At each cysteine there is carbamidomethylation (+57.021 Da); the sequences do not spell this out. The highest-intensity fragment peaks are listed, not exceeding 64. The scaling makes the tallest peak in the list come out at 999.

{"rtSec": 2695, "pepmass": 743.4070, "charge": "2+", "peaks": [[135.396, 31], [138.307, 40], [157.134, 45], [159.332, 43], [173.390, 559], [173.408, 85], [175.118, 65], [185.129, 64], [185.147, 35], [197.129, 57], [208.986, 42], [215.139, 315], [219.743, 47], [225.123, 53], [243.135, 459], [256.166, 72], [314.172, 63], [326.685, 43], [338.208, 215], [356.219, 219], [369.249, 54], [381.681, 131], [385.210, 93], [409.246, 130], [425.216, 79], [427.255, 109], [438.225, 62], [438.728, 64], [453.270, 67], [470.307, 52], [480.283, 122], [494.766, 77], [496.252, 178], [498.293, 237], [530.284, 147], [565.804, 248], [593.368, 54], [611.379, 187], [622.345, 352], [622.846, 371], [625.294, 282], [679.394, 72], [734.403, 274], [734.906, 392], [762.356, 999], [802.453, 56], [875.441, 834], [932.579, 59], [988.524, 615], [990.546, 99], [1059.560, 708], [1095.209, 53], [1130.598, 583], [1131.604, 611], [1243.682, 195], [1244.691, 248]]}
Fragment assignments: 762.356 (y6+) | 875.441 (y7+) | 1059.560 (y9+) | 988.524 (y8+) | 1131.604 (y10+ M+1) | 1130.598 (y10+) | 243.135 (b2+) | 734.906 (prec-H2O++ M+1) | 622.846 (y11++ M+1) | 622.345 (y11++) | 215.139 (a2+) | 625.294 (y5+) | 734.403 (prec-H2O++) | 565.804 (y10++) | 1244.691 (y11+ M+1) | 498.293 (b5+) | 356.219 (b3+) | 338.208 (b3-H2O+) | 1243.682 (y11+) | 611.379 (b6+) | 496.252 (y4+) | 530.284 (y9++) | 381.681 (y6++) | 409.246 (b4-H2O+) | 480.283 (b5-H2O+) | 427.255 (b4+) | 425.216 (y3+) | 494.766 (y8++) | 256.166 (int. LAA) | 175.118 (y1+) | 438.728 (y7++ M+1) | 185.129 (int. LA) | 438.225 (y7++) | 593.368 (b6-H2O+) | 369.249 (int. LLAA) | 225.123 (b2-H2O+) | 157.134 (int. LA-CO)
Peptide matches:
* ELLAALLHEAYSR, 99%
Mods: none | Elemental formula: C67H108N18O20 | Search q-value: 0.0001 | Protein: N-acetyltransferase domain-containing protein (FEAC_24580, A0A0D8FUA4) | Protein positions: 88-100 | Species: Ferrimicrobium acidiphilum | Neutral mass: 1484.799 Da | Order not shown by the fragments: E1-L2, Y11-S12

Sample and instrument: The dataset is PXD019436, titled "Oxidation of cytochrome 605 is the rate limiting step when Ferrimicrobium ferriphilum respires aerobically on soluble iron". The sample was taken from Ferrimicrobium acidiphilum DSM 19497. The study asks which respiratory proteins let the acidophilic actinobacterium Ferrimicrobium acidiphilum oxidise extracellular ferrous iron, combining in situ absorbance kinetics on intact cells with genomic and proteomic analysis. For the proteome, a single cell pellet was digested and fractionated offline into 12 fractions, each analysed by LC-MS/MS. Recorded for this sample: run type: fraction series; strain: DSM 19497; material: cells; fraction: basic reverse phase fraction 02. The peptides come from proteins digested with trypsin. The peptide ions were fragmented by HCD; the mass spectrometer was Orbitrap Fusion.